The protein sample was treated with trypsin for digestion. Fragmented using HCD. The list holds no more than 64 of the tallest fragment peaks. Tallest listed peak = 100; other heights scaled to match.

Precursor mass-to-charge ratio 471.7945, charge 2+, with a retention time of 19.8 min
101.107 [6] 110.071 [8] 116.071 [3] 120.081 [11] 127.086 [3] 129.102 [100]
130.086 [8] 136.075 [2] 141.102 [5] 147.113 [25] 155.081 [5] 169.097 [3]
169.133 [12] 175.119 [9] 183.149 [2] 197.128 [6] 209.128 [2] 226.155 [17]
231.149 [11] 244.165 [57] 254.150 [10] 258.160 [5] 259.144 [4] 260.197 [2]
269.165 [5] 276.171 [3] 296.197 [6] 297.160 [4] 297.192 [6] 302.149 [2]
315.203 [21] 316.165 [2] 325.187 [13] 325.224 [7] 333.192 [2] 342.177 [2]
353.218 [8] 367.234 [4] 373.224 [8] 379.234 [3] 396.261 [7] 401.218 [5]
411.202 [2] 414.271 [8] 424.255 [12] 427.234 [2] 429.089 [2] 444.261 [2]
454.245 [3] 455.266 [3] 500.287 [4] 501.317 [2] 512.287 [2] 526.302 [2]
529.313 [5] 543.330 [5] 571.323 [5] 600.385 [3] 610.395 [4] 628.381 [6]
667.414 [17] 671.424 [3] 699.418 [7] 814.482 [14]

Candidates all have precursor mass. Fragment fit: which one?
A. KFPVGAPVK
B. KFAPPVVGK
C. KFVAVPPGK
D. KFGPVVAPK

The answer is D. Tally of matched b and y ions: 7 for A, 5 for B, 4 for C and 12 for D.

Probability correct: 99%
Fragment matches: 101.107 = a1, 120.081 = imm(F), 129.102 = y1-18, 130.086 = y1-17, 147.113 = y1, 226.155 = y2-18, 244.165 = y2, 254.150 = internal-GPV, 258.160 = b2-18, 259.144 = b2-17, 276.171 = b2, 296.197 = internal-PVV, 297.192 = y3-18, 302.149 = internal-FGP, 315.203 = y3, 316.165 = b3-17, 333.192 = b3, 353.218 = internal-GPVV, 367.234 = internal-PVVA, 396.261 = y4-18, 401.218 = internal-FGPV, 414.271 = y4, 501.317 = a5, 512.287 = b5-17, 529.313 = b5, 600.385 = a6, 610.395 = y6, 628.381 = b6, 667.414 = y7, 671.424 = a7, 699.418 = b7, 814.482 = y8